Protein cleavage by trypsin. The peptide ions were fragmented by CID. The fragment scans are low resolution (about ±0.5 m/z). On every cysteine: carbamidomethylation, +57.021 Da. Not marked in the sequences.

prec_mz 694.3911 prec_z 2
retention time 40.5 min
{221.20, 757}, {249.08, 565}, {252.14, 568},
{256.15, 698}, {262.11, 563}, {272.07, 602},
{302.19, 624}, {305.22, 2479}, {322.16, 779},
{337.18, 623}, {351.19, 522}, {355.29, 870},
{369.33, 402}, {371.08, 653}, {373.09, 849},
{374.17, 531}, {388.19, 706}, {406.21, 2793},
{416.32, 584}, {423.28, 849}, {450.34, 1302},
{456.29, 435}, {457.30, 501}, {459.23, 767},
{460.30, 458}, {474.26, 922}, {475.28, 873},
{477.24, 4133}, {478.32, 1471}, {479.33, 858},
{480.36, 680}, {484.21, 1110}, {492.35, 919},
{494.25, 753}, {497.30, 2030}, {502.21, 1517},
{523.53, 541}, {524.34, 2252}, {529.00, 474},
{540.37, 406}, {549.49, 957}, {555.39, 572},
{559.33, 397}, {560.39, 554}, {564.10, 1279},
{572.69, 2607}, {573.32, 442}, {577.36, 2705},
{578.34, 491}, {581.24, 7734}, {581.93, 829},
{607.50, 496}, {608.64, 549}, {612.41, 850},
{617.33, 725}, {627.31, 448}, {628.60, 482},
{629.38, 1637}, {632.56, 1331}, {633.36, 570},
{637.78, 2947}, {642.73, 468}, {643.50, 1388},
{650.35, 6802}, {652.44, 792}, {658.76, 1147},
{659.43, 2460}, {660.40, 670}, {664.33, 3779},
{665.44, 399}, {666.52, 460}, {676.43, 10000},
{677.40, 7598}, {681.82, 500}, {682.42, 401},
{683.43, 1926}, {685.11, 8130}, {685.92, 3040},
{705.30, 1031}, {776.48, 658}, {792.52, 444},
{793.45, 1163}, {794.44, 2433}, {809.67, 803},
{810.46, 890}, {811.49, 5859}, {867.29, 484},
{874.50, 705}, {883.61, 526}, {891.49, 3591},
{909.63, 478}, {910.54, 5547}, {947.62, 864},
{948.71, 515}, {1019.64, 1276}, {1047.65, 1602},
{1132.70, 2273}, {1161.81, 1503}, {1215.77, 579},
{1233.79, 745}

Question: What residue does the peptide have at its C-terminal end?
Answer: The residue is lysine (K).

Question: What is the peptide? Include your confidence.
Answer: IINHVQADQITK[Label:13C(6)15N(2)]
Probability: 99%

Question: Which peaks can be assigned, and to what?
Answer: 256.15 (y2), 351.19 (y3-H2O), 369.33 (y3), 406.21 (y7^2+), 450.34 (a4), 478.32 (b4), 497.30 (y4), 524.34 (y9^2+), 549.49 (a5), 559.33 (b5-H2O), 560.39 (b5-NH3), 577.36 (b5), 578.34 (b5 M+1), 581.24 (y10^2+), 612.41 (y5), 683.43 (y6), 685.11 (p-H2O^2+), 705.30 (b6), 776.48 (b7), 793.45 (y7-H2O), 794.44 (y7-NH3), 811.49 (y7), 874.50 (b8-NH3), 891.49 (b8), 910.54 (y8), 1019.64 (b9), 1047.65 (y9), 1132.70 (b10), 1215.77 (b11-H2O), 1233.79 (b11)